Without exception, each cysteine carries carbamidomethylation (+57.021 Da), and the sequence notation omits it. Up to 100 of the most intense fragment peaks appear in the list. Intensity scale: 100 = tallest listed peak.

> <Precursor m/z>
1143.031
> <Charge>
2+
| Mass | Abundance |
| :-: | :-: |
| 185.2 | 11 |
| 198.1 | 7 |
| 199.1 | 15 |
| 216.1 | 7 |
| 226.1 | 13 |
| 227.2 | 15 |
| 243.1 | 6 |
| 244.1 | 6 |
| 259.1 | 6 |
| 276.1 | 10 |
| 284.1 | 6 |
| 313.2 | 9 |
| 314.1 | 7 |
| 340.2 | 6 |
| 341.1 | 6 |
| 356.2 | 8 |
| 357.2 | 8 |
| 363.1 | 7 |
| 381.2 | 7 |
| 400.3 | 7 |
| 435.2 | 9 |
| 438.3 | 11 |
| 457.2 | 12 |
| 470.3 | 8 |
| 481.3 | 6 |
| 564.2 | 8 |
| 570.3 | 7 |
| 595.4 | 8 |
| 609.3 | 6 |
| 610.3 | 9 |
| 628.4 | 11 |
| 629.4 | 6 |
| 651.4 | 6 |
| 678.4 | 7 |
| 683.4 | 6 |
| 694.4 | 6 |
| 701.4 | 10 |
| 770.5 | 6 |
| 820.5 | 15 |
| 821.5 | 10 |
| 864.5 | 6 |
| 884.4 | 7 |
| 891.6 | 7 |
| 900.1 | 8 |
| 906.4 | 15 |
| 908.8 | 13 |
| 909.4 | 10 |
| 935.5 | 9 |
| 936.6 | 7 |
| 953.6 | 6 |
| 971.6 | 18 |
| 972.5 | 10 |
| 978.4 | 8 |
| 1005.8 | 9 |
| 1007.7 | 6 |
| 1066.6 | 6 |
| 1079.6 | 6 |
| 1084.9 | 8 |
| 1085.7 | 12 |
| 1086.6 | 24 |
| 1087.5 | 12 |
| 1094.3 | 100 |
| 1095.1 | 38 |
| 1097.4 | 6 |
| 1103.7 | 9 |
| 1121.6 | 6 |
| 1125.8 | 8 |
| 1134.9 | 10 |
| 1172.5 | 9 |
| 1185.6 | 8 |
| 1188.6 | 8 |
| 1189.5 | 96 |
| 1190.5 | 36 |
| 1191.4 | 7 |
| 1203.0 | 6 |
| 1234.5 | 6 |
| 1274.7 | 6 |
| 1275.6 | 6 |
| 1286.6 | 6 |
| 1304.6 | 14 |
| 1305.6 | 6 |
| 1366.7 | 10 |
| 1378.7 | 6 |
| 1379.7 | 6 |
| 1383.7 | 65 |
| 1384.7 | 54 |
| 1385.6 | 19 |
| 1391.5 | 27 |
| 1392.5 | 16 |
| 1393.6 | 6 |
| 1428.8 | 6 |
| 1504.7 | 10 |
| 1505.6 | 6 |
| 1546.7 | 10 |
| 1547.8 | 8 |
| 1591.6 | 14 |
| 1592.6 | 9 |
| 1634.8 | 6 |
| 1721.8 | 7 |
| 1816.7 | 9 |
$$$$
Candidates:
- FQSDSSSYPTVDSNSLLGQSR(+10.01) (99%)
Modifications: a heavy SILAC label on R21
Formula: C89[13C]6H147N23[15N]4O38
Intensity explained: 25%
Residues whose order the peaks leave open: F1-Q2, D4-S7, P9-T10, S13-N14, Q19-S20
Peak labels: y1 (185.2); y3 (400.3); y4 (457.2); y5 (570.3); y6 (683.4); y7 (770.5); y9 (971.6); y10 (1086.6); y11 (1185.6); y13 (1383.7); y14 (1546.7); y19++ (1005.8); b2 (276.1); b3 (363.1); y13-NH3 (1366.7); b2-NH3 (259.1); precursor-NH3++ (1134.9); y9 isotope (972.5); y10 isotope (1087.5); y13 isotope (1384.7); y14 isotope (1547.8)

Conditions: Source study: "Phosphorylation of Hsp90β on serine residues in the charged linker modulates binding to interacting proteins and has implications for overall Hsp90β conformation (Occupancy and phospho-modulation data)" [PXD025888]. Organism(s): Homo sapiens. The measurements were made on Orbitrap Fusion. Expect fragment mass errors of up to 0.5 m/z.